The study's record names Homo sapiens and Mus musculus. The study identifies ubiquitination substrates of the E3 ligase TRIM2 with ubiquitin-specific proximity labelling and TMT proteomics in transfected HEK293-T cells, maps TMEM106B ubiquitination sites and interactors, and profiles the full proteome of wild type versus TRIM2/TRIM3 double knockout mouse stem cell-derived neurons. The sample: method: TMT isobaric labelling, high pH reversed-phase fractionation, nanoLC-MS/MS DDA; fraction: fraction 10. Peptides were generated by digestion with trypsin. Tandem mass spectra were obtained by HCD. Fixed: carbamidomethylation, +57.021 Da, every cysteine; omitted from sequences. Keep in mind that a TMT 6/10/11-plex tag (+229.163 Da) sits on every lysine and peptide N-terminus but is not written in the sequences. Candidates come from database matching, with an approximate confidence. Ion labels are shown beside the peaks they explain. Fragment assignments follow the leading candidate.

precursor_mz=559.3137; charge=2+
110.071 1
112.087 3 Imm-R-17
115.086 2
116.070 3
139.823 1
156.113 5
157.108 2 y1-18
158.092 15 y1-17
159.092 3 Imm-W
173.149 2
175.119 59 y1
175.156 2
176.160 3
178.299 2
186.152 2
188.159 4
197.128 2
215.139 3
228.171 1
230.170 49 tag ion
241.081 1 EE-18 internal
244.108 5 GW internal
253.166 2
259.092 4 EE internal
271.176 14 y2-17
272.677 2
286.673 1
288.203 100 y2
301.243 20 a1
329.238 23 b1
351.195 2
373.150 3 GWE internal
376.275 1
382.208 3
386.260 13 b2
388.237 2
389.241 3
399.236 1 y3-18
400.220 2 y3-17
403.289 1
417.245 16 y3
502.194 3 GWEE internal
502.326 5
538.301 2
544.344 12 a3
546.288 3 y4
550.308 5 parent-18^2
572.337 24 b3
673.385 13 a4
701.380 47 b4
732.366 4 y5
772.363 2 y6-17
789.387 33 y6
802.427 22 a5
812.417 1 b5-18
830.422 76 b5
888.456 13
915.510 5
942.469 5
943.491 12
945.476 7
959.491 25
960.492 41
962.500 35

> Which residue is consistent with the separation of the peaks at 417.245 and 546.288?
Delta = 129.043; match: glutamate (E) (residue mass 129.043).

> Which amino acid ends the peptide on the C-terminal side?
R = arginine.

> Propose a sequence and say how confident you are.
VGWEELR
Match confidence: confident, 99%

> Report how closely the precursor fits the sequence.
From the calculated m/z, 559.3138, an error of -0.2 ppm follows.